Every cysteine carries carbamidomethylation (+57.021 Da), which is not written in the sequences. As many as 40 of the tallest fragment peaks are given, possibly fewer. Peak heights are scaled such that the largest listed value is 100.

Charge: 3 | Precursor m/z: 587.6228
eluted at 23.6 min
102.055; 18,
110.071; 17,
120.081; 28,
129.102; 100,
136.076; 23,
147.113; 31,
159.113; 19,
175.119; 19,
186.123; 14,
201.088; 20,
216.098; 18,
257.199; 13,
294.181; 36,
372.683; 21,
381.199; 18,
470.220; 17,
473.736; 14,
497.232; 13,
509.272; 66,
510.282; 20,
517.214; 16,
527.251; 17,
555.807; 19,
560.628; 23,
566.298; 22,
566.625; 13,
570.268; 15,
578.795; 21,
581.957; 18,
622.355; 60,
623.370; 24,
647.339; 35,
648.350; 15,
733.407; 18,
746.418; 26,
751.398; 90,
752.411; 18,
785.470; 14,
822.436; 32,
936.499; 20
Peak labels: y(1) at 147.113, y(2) at 294.181, y(4) at 509.272, y(5) at 622.355, y(6) at 751.398, y(7) at 822.436, b(2) at 257.199, b(2)++ at 129.102, b(7)++ at 470.220, int(AE) at 201.088, int(SQ) at 216.098, immonium E at 102.055, immonium F at 120.081, immonium Y at 136.076
Shortlist: {"KKYEEM[+15.9949]NAEISQFK": "99%"}
PTMs: oxidation on M6; Formula: C77H121N19O26S; Calculated mass: 1759.8451 Da; Precursor mass error: +0.8 ppm; Cleavages seen: 7 of 13; Protein match: Guanylate-binding protein 6 (GBP6, Q6ZN66); Residues: 566-579; Species: Homo sapiens; Stretches of unproven order: Y3-N7, S11-Q12

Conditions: Sample from Homo sapiens. Proteins were cut into peptides with trypsin. Method used for fragmentation: HCD.